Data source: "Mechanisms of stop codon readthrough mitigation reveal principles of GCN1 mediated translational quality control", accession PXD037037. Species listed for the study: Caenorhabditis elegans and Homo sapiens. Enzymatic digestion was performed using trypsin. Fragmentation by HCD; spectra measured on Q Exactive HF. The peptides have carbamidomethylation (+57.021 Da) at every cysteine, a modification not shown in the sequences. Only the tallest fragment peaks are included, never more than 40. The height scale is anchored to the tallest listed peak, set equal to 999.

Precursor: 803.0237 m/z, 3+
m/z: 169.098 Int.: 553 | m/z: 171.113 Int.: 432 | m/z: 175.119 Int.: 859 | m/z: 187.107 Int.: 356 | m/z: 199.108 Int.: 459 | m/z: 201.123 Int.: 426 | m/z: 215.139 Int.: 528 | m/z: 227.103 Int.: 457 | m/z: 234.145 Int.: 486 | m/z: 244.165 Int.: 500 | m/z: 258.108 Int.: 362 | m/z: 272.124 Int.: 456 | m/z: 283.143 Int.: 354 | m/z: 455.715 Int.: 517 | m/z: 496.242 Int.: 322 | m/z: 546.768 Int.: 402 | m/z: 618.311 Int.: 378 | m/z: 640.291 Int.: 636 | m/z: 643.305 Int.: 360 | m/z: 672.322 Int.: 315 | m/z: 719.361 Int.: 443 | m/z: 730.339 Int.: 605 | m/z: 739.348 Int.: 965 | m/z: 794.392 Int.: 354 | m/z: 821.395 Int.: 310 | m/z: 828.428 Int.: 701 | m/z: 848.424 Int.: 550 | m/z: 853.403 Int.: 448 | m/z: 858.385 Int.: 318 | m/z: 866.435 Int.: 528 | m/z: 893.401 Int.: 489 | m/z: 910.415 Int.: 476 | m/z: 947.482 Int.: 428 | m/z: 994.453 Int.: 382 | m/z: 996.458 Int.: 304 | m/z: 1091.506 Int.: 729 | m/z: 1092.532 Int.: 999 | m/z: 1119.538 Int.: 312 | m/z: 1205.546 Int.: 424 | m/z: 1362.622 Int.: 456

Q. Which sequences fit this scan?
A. HVAGM[+15.9949]QVNGYENPTYSFFDSK, probability 90%

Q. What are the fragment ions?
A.
* 234.145 = y2
* 455.715 = b9++
* 496.242 = y4
* 640.291 = b6
* 643.305 = y5
* 730.339 = y6
* 739.348 = b7
* 853.403 = b8
* 893.401 = y7
* 910.415 = b9
* 994.453 = y8
* 1091.506 = y9
* 1205.546 = y10

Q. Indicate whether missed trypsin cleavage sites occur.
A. Count: 0.

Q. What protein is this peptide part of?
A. Amyloid-beta-like protein (apl-1, Q10651, Caenorhabditis elegans), residues 665 to 685.

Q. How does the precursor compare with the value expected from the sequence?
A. Calculation gives m/z 803.0268, hence an error of -3.9 ppm.

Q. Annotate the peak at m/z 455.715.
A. m/z: 455.715 | Ion: b9++ | Description: the first 9 residues (HVAGMQVNG), charge 2+